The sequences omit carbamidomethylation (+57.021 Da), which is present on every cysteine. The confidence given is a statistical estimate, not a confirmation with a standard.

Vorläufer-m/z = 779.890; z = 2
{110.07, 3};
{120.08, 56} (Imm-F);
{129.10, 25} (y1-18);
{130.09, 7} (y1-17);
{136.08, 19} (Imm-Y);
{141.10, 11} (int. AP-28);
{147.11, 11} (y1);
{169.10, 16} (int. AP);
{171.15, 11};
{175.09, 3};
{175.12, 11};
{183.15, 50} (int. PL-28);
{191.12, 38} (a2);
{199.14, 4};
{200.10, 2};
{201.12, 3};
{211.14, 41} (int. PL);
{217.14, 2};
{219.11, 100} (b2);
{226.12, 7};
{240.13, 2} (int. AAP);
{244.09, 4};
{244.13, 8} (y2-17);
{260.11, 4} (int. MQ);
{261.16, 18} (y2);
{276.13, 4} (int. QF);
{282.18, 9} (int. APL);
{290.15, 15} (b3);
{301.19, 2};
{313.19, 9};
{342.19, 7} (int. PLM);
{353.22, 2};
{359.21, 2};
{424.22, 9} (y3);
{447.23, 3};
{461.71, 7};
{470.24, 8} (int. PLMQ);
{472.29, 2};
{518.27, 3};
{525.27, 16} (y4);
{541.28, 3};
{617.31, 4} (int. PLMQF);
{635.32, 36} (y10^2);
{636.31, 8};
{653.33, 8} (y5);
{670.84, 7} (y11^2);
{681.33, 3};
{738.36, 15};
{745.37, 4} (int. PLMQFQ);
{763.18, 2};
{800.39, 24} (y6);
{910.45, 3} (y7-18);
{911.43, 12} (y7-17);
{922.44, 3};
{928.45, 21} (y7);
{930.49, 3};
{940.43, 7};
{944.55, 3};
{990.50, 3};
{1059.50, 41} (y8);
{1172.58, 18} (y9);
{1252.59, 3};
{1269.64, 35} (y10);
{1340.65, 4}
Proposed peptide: FAAPLMQFQTYNK
ID confidence: 99%
Could also be: none in contention
Mods: none
Matched intensity: 83%
Protein match: Transcriptional regulator, LuxR family (Pden_0786, A1B054)
Species: Paracoccus denitrificans
Neutral mass: 1557.765 Da
Order taken from the database: F1-A2

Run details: Organism of origin: Paracoccus denitrificans PD1222. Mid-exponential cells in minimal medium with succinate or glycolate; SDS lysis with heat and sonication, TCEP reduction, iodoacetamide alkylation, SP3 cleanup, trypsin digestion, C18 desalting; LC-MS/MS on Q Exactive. Recorded for this sample: strain: PD1222; material: cells; time: mid-exponential phase; extract: SDS lysate, tryptic peptides (SP3). Protease used: trypsin. Instrument used: Q Exactive.